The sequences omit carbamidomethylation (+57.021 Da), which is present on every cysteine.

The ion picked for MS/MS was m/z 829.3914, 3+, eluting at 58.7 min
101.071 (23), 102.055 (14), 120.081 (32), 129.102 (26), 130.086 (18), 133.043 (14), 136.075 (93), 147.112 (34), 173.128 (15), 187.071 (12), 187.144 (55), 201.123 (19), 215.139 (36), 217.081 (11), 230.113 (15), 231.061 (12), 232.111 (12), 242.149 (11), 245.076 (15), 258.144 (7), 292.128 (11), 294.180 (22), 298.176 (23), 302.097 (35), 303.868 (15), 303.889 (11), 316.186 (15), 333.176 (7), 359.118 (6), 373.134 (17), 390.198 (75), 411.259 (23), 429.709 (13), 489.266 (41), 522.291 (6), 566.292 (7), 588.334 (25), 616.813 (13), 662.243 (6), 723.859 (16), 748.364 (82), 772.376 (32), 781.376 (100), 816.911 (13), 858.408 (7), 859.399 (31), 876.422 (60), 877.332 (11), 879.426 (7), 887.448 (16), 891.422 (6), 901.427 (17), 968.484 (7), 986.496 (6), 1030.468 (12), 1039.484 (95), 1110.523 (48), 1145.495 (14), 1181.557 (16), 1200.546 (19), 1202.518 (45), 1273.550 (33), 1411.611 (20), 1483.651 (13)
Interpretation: TLTISQCSLADDAAYQCVVGGEK (almost certain)
Explained intensity: 66%
Backbone bonds with an ion: 14 of 22
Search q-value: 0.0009
Precursor neutral mass: 2485.152 Da
Explained peaks: imm Q = 101.071; imm E = 102.055; y1-H2O = 129.102; y1-NH3 = 130.086; imm C(cam) = 133.043; imm Y = 136.075; y1 = 147.112; int(IS-CO) = 173.128; int(AD) = 187.071; a2 = 187.144; int(IS) = 201.123; b2 = 215.139; int(DD) = 231.061; y2-H2O = 258.144; int(YQ) = 292.128; b3-H2O = 298.176; int(ADD) = 302.097; b3 = 316.186; y3 = 333.176; int(ADDA) = 373.134; y4 = 390.198; b4-H2O = 411.259; y8-H2O²⁺ = 429.709; y5 = 489.266; y6 = 588.334; y7 = 748.364; y8-H2O = 858.408; y8-NH3 = 859.399; y8 = 876.422; b8 = 891.422; b9-H2O = 986.496; y9 = 1039.484; y10 = 1110.523; y11 = 1181.557; y13 = 1411.611

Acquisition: Sample organism: Homo sapiens. Experimental condition: material: right atrium biopsy; clinical group: mitral valve regurgitation; fraction: 11. Protein digestion was performed with trypsin. Mass spectrometer: Q Exactive. Fragmentation method: HCD.